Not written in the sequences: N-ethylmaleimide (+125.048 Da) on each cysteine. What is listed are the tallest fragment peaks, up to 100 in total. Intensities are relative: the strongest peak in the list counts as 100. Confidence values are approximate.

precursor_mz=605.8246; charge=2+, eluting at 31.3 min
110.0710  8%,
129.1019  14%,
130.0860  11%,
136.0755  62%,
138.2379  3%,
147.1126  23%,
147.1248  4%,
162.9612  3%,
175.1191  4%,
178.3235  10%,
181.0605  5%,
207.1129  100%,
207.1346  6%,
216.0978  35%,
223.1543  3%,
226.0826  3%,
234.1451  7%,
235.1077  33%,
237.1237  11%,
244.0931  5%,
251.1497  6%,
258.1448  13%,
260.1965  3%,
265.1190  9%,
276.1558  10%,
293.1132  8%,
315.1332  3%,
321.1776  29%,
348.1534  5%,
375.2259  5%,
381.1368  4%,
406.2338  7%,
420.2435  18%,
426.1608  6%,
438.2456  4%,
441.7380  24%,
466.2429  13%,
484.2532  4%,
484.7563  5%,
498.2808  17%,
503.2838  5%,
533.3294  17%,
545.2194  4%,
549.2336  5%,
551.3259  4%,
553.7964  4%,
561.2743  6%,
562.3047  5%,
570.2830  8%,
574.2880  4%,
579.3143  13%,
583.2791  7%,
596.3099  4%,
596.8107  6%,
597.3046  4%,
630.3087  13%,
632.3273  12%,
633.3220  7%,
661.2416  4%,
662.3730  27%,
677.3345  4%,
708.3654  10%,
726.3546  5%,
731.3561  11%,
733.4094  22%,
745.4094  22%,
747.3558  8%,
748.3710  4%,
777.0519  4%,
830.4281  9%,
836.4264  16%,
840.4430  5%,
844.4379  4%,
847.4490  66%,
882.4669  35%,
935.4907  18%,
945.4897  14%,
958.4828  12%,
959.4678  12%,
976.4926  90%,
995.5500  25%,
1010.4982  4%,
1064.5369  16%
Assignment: SQLHLEQVEK, firm
Mods: none; Chemical formula: C52H87N15O18; Theoretical neutral mass: 1209.6354 Da; Explained intensity: 32%; Bonds covered: 9 of 9; Measured neutral mass: 1209.635 Da; Order not shown by the fragments: none
Assigned peaks: 147.1126 (y1); 276.1558 (y2); 375.2259 (y3); 503.2838 (y4); 632.3273 (y5); 745.4094 (y6); 882.4669 (y7); 441.7380 (y7(2+)); 995.5500 (y8); 498.2808 (y8(2+)); 562.3047 (y9(2+)); 216.0978 (b2); 466.2429 (b4); 708.3654 (b6); 836.4264 (b7); 935.4907 (b8); 1064.5369 (b9); 129.1019 (y1-H2O); 130.0860 (y1-NH3); 258.1448 (y2-H2O); 553.7964 (y9-NH3(2+)); 438.2456 (a4); 596.8107 (parent-H2O(2+)); 597.3046 (parent-NH3(2+)); 110.0710 (imm(H))
Likely interfering peptide: AYENAELVSSK, 2+, precursor 605.80. Ions: 234.1451 (y2); 235.1077 (b2); 321.1776 (y3); 420.2435 (y4); 533.3294 (y5); 549.2336 (b5); 662.3730 (y6); 733.4094 (y7); 847.4490 (y8); 976.4926 (y9)

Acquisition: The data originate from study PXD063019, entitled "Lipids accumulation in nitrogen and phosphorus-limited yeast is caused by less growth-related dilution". The study's record names Yarrowia lipolytica and Rhodotorula toruloides. Recorded for this sample: strain: IFO0880; material: cells; method: label-free data-dependent acquisition, Orbitrap Fusion Lumos. The peptides come from proteins digested with trypsin. Fragmentation | HCD.